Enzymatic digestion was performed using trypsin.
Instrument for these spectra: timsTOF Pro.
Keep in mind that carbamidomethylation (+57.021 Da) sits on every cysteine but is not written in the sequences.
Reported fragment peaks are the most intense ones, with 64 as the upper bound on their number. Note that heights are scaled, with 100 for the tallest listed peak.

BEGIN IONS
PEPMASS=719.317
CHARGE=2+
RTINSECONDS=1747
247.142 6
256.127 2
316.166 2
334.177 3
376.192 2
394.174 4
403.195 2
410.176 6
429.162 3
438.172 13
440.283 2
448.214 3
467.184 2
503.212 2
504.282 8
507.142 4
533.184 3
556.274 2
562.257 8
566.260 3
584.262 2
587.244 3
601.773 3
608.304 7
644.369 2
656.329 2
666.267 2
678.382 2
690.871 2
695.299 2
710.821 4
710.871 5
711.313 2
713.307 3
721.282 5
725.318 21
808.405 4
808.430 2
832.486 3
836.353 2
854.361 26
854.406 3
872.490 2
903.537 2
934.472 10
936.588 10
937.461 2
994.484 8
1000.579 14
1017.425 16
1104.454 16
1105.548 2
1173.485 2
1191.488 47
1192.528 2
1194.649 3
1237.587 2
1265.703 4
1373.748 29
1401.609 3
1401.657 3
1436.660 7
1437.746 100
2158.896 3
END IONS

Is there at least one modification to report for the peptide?
No, none.

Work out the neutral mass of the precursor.
That works out to 1436.619 Da: (m/z − 1.00728) × 2.

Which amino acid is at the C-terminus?
R, that is, arginine.

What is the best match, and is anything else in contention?
FVSSYEYNSGER (secure, 99%)

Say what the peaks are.
* 1191.488 = y10
* 854.361 = y7
* 725.318 = y6
* 1017.425 = y8
* 1104.454 = y9
* 562.257 = y5
* 247.142 = b2
* 334.177 = b3
* 448.214 = y4
* 713.307 = b6
* 566.260 = b5-H2O
* 587.244 = y10-H2O²⁺
* 316.166 = b3-H2O
* 1173.485 = y10-H2O
* 695.299 = b6-H2O
* 836.353 = y7-H2O
* 403.195 = b4-H2O
Probably mixed in: SINQGETVTISCK/2 at m/z 718.85, with y3 394.174, y5 608.304, y8 937.461, y9 994.484